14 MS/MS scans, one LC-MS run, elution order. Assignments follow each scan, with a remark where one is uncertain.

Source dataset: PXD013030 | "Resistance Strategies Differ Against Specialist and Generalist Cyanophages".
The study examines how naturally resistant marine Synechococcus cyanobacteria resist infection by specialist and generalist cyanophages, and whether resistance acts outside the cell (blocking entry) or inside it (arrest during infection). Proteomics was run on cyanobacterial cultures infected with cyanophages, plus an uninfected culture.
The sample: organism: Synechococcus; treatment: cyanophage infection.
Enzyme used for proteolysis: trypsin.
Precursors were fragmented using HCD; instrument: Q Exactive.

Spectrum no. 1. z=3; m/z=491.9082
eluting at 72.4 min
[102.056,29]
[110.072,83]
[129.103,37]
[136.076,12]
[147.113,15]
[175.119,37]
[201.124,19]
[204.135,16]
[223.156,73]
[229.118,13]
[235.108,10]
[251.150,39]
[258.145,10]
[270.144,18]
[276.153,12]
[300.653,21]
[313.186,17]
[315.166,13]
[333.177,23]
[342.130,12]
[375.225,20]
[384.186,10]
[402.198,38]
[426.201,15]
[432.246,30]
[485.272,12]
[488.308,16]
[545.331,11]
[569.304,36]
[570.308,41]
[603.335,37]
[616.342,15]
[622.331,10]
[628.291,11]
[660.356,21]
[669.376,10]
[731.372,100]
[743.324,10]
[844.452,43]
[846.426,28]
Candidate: TK[+57.0215]DPEDGADLVEK, speculative; else [+57.0215]-TKDPEDGADLVEK, speculative; else TKD[+57.0215]PEDGADLVEK, speculative
Explained peaks under the best match: {"Imm-E": 102.056, "y1-H2O": 129.103, "y1": 147.113, "y2-H2O": 258.145, "b2-NH3": 270.144, "y2": 276.153, "int. DPE": 342.130, "y3": 375.225, "b3-H2O": 384.186, "b3": 402.198, "y4": 488.308, "y5": 603.335, "b5": 628.291, "b6": 743.324, "y8": 846.426}

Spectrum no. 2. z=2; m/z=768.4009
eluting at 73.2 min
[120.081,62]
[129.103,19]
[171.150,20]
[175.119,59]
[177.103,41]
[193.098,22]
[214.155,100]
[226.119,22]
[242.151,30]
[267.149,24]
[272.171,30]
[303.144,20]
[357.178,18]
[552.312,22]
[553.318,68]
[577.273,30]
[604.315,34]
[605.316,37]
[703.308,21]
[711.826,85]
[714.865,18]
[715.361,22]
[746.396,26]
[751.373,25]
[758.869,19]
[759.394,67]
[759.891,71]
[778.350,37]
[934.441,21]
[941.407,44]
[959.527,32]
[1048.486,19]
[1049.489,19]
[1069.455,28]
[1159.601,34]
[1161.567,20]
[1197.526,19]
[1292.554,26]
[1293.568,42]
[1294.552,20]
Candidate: YRAE[+57.0215]QTQGGLISR, speculative; else [+57.0215]-YRAEQTQGGLISR, speculative
Explained peaks under the best match: {"y1": 175.119, "b2-NH3": 303.144, "b4": 577.273, "precursor-H2O++": 759.394, "precursor-NH3++": 759.891, "b7": 934.441, "y9": 959.527, "b9": 1048.486, "b9 isotope": 1049.489, "b10": 1161.567}

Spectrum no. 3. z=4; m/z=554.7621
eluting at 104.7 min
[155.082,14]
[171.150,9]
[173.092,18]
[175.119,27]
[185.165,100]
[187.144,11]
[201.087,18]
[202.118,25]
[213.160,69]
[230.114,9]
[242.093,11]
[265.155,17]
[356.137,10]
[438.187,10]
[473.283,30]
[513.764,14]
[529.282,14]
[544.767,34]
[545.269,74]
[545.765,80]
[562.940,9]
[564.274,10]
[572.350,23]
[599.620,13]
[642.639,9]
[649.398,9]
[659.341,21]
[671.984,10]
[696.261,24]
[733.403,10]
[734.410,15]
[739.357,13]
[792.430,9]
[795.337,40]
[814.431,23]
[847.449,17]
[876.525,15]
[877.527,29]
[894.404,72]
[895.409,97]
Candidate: EAAEQAHC[+57.0215]PYSNFHVGAAVR via the M+2 peak, good
PTMs: carbamidomethylation on C8 | Monoisotopic mass: 2213.0072 Da | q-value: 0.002
Explained peaks: {"a2": 173.092, "y1": 175.119, "b2": 201.087, "y5": 473.283, "y10++": 529.282, "y6": 572.350, "y12++": 659.341, "y18+++": 671.984, "y13++": 739.357}

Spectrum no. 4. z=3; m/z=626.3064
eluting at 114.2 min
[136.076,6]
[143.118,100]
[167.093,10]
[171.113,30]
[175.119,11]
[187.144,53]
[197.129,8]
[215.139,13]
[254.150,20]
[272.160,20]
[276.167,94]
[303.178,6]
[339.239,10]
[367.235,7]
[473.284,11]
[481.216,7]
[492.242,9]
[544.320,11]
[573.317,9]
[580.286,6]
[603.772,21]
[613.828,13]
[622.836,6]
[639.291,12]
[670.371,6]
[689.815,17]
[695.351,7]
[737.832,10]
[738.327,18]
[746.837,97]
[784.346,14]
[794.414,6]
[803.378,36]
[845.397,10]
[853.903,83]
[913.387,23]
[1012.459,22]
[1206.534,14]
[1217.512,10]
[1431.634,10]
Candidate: GITINTAH[+57.0215]VEYETDTR, good
PTMs: carbamidomethylation on H8 | Monoisotopic mass: 1875.8963 Da | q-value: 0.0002
Explained peaks: {"Imm-Y": 136.076, "a2": 143.118, "b2": 171.113, "y1": 175.119, "int. IT-CO": 187.144, "int. IT-H2O": 197.129, "int. IT": 215.139, "b3-H2O": 254.150, "b3": 272.160, "y2": 276.167, "b4-H2O": 367.235, "int. NTAH[+57.0215]": 481.216, "y4": 492.242, "y9++": 603.772, "y10++": 639.291, "y11++": 689.815, "y12-H2O++": 737.832, "y12-NH3++": 738.327, "y12++": 746.837, "y6": 784.346, "y13++": 803.378, "y14-NH3++": 845.397, "y14++": 853.903, "y7": 913.387, "y8": 1012.459, "y9": 1206.534}

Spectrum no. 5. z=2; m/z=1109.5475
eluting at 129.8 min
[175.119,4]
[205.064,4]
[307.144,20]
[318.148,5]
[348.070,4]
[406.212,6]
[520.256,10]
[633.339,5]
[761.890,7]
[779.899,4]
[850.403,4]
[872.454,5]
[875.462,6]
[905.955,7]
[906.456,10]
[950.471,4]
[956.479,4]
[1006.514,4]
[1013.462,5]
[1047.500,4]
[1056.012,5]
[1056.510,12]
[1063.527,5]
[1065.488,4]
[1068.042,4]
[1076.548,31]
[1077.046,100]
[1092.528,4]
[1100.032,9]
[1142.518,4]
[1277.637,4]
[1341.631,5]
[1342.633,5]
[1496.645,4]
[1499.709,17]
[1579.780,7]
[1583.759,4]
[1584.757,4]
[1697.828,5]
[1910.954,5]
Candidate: GM[+15.9949]IIGENNRPQDLEINVC[+57.0215]K via the M+2 peak, good
PTMs: oxidation on M2 and carbamidomethylation on C18 | Monoisotopic mass: 2215.0725 Da | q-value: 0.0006
Explained peaks: {"b2": 205.064, "y2": 307.144, "b3": 318.148, "y3": 406.212, "y4": 520.256, "y5": 633.339, "y7": 875.462, "b16++": 905.955, "b16++ isotope": 906.456, "y17++": 1006.514, "precursor-CH4SO++": 1076.548, "precursor-CH4SO++ isotope": 1077.046, "precursor-NH3++": 1100.032, "b12": 1341.631, "b12 isotope": 1342.633, "b14": 1583.759, "b14 isotope": 1584.757}

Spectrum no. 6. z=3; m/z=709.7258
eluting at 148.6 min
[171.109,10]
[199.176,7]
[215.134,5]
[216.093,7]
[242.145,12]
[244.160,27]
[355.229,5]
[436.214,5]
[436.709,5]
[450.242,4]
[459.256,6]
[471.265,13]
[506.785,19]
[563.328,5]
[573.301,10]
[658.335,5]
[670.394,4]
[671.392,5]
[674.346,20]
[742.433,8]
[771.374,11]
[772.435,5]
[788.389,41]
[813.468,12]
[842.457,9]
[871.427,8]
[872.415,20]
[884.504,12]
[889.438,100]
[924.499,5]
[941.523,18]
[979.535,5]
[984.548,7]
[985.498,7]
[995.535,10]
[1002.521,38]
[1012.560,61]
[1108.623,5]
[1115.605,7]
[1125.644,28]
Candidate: AVAIMK[+57.0215]AAAGALITNTNSQPK, tentative; else AVAIM[+57.0215]KAAAGALITNTNSQPK, speculative
Explained peaks under the best match: {"y8-H2O++": 436.214, "y8-NH3++": 436.709, "y4": 459.256, "b10++": 471.265, "b11++": 506.785, "b12++": 563.328, "y5": 573.301, "b14++": 670.394, "b6": 671.392, "y6": 674.346, "b7": 742.433, "y7": 788.389, "b8": 813.468, "y8-H2O": 871.427, "y8-NH3": 872.415, "b9": 884.504, "y8": 889.438, "b10-NH3": 924.499, "b10": 941.523, "y9-NH3": 985.498, "b11-NH3": 995.535, "y9": 1002.521, "b11": 1012.560, "b12-NH3": 1108.623, "y10": 1115.605, "b12": 1125.644}

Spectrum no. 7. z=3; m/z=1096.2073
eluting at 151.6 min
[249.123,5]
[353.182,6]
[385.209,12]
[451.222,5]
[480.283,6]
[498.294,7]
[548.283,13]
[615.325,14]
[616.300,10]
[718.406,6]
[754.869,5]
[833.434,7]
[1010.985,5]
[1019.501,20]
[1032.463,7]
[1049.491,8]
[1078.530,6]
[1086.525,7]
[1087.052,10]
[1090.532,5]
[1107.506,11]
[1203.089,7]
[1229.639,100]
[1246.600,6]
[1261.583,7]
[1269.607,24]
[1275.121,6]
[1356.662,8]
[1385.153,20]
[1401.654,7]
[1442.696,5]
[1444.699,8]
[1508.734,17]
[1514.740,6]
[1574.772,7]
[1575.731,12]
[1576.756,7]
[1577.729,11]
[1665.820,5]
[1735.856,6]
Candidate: EQLLTYPNLPSPDC[+57.0215]PEGKDETDNVELRR via the M+1 peak, tentative
Explained peaks: {"b3-H2O": 353.182, "y19++": 1107.506, "y10": 1246.600, "y22++": 1269.607, "y24++": 1401.654, "y26++": 1514.740}

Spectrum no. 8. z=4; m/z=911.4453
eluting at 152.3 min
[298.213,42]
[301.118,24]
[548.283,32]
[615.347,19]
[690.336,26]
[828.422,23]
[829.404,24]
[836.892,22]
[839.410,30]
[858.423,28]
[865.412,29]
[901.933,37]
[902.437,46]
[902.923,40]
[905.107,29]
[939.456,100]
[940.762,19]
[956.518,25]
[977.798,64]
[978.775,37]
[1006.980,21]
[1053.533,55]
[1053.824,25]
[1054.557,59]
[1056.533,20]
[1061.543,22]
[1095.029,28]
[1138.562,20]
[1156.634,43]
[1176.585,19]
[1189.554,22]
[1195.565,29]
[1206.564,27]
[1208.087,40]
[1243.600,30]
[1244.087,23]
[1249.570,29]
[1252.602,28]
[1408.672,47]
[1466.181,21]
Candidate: unknown

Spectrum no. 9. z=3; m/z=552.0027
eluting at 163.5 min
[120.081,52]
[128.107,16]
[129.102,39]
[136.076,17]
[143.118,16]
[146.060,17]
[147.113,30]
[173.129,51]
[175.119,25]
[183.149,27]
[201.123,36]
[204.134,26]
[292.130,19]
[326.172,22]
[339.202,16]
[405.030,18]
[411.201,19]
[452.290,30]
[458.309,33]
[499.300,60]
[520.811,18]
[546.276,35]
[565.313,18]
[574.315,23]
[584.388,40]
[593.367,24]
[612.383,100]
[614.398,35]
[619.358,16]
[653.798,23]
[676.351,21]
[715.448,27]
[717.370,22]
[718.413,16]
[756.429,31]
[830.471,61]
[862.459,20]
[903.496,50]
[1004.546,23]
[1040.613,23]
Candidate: RTLQIPIDTGVVALR via the M+2 peak, firm
PTMs: none | Monoisotopic mass: 1650.9781 Da | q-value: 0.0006
Explained peaks: {"y1": 175.119, "int. PID": 326.172, "int. QIP": 339.202, "int. LQIP": 452.290, "y4": 458.309, "b4": 499.300, "y10++": 520.811, "a5": 584.388, "b5": 612.383, "y6": 614.398, "y7": 715.448, "y8": 830.471, "y10": 1040.613}

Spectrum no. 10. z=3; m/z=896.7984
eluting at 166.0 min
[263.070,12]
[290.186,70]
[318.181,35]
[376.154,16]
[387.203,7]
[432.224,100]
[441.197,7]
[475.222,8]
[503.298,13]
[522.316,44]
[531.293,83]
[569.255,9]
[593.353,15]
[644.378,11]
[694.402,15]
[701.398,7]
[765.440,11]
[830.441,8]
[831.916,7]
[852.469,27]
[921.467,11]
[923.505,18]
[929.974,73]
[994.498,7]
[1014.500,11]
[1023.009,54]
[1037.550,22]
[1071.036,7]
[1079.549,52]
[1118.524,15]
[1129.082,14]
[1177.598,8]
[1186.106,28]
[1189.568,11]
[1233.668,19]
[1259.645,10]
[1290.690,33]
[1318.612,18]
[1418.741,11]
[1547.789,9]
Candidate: [+57.0215]-IFNVLGEPVDEQGPVNASATAPIHR, good
PTMs: carbamidomethylation on the N-terminus | Monoisotopic mass: 2687.3667 Da | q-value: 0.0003
Explained peaks: {"a2": 290.186, "b2": 318.181, "b3": 432.224, "int. EPVD": 441.197, "a4": 503.298, "y4": 522.316, "b4": 531.293, "int. PVDEQ": 569.255, "y5": 593.353, "b5": 644.378, "y6": 694.402, "b6": 701.398, "y7": 765.440, "b7": 830.441, "y16++": 831.916, "y8": 852.469, "y18-NH3++": 921.467, "y9": 923.505, "y18++": 929.974, "y19++": 994.498, "y20-NH3++": 1014.500, "y20++": 1023.009, "y10": 1037.550, "y21-NH3++": 1071.036, "y21++": 1079.549, "y22++": 1129.082, "y23-NH3++": 1177.598, "y23++": 1186.106, "y12": 1233.668, "y24++": 1259.645, "y13": 1290.690, "y14": 1418.741, "y15": 1547.789}

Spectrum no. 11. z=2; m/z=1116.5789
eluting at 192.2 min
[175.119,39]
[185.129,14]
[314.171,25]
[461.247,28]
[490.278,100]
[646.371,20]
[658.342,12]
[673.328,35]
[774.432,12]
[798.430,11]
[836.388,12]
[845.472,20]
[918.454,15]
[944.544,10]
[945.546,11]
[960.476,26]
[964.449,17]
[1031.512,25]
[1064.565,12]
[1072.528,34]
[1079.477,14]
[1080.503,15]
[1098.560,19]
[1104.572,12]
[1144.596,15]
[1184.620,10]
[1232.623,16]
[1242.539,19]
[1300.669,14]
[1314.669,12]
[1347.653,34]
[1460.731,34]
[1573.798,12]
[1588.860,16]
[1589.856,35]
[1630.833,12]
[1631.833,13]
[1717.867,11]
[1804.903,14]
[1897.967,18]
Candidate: LAEISSGIIDQC[+57.0215]VAQGVPFAR via the M+1 peak, firm
PTMs: carbamidomethylation on C12 | Monoisotopic mass: 2230.1416 Da | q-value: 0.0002
Explained peaks: {"y1": 175.119, "b2": 185.129, "b3": 314.171, "y4": 490.278, "y6": 646.371, "b7": 658.342, "y7": 774.432, "y8": 845.472, "y9": 944.544, "y9 isotope": 945.546, "y10": 1104.572, "y11": 1232.623, "y12": 1347.653, "y13": 1460.731, "y14": 1573.798, "y15": 1630.833, "y15 isotope": 1631.833, "y16": 1717.867, "y17": 1804.903}

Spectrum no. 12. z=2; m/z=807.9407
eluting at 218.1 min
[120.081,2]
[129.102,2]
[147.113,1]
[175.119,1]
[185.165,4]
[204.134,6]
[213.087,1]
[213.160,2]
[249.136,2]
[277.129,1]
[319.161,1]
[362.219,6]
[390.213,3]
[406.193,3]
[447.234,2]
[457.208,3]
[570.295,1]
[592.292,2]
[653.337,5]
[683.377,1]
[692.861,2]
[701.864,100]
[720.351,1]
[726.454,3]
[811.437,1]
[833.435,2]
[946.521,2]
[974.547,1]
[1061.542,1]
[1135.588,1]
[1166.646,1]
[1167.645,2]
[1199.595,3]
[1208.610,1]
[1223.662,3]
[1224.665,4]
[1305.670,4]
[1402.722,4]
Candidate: GAPMLAVLC[+57.0215]GGLLVSR via the M+1 peak, tentative
Explained peaks: {"y1": 175.119, "y9": 974.547}

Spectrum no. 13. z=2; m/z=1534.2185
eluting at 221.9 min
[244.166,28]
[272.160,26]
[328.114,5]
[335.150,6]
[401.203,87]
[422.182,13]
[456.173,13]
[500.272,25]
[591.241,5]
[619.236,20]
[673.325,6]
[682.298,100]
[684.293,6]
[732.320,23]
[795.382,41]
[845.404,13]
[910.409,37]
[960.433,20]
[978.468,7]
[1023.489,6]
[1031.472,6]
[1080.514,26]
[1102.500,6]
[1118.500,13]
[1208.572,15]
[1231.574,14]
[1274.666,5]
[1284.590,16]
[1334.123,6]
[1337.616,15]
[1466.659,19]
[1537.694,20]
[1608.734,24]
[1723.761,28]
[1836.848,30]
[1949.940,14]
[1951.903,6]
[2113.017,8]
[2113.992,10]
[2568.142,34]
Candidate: [+57.0215]-TIEVPDDQYILDAAEEQGIDLPYSC[+57.0215]R, tentative
Explained peaks: {"a2": 244.166, "b2": 272.160, "int. PDD": 328.114, "y2": 335.150, "b3": 401.203, "y3": 422.182, "int. PDDQ": 456.173, "b4": 500.272, "int. PDDQY": 619.236, "y5": 682.298, "int. PDDQYI": 732.320, "y6": 795.382, "y7": 910.409, "y8": 1023.489, "y9": 1080.514, "b9": 1118.500, "y10": 1208.572, "b10": 1231.574, "y22++": 1284.590, "y23++": 1334.123, "y11": 1337.616, "y12": 1466.659, "y13": 1537.694, "y14": 1608.734, "y15": 1723.761, "y16": 1836.848, "y17": 1949.940, "y22": 2568.142}

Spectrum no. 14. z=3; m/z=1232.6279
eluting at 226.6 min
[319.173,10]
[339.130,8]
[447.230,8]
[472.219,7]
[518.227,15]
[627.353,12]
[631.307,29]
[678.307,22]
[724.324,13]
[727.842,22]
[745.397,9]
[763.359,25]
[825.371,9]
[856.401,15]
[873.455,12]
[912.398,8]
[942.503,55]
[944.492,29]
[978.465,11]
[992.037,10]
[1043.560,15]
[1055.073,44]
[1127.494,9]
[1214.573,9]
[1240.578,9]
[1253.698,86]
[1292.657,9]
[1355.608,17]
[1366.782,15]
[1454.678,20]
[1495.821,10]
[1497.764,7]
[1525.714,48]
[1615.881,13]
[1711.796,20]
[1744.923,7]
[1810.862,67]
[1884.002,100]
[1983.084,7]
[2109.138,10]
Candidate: HGIDTAETSSQLDVAWVPGSFELPIVAQNLAQSGR via the M+2 peak, firm
PTMs: none | Monoisotopic mass: 3692.8435 Da | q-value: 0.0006
Explained peaks: {"y3": 319.173, "y4": 447.230, "int. DVAW": 472.219, "int. PGSFE": 518.227, "y12++": 627.353, "int. PGSFEL": 631.307, "b13++": 678.307, "b7": 724.324, "b14++": 727.842, "y7": 745.397, "b15++": 763.359, "b8": 825.371, "b16++": 856.401, "y8": 873.455, "b9": 912.398, "y18++": 942.503, "y9": 944.492, "y19++": 992.037, "y10": 1043.560, "b11": 1127.494, "b12": 1240.578, "y12": 1253.698, "b13": 1355.608, "y13": 1366.782, "b14": 1454.678, "y14": 1495.821, "b15": 1525.714, "b16": 1711.796, "b17": 1810.862, "y18": 1884.002, "y19": 1983.084}